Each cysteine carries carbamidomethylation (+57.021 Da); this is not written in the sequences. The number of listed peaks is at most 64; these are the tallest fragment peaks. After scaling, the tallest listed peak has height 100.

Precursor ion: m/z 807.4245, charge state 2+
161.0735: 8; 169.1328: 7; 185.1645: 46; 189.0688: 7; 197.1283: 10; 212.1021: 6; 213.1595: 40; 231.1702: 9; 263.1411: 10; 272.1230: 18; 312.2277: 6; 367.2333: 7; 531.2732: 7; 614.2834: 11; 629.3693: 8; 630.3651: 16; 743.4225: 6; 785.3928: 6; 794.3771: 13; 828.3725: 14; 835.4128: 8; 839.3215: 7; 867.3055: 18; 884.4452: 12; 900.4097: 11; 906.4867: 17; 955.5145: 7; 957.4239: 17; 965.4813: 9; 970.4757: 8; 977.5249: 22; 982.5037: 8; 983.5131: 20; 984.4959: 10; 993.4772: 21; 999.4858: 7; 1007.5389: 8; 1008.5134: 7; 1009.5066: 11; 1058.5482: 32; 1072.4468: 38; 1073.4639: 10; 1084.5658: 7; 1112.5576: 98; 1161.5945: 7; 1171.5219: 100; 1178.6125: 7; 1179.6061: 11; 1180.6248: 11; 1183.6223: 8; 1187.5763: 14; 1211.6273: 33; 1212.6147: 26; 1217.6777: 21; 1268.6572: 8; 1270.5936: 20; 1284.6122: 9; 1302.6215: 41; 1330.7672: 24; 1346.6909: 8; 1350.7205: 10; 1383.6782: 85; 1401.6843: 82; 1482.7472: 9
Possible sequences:
* VIVDEGDRVEVGDVL (confidence 99%)
PTMs: none; Chemical formula: C69H116N18O26; Precursor mass error: +2.2 ppm; From protein: DNA-directed RNA polymerase subunit beta (rpoB, A0A0V8RY46); Protein positions: 669-683; Taxon: Schaalia odontolytica; Precursor neutral mass: 1612.834 Da
Assigned peaks:
  231.1702 y2
  1058.5482 y10
  1302.6215 y12
  1401.6843 y13
  213.1595 b2
  312.2277 b3
  884.4452 b8
  983.5131 b9
  1112.5576 b10
  1211.6273 b11
  1268.6572 b12
  1383.6782 b13
  1482.7472 b14
  984.4959 y9-NH3
  1284.6122 y12-H2O
  185.1645 a2
  955.5145 a9
  1084.5658 a10
  272.1230 internal-VGD

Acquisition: The biological source of the sample is Schaalia odontolytica. Digest: trypsin. Mass spectrometer used: Orbitrap Fusion.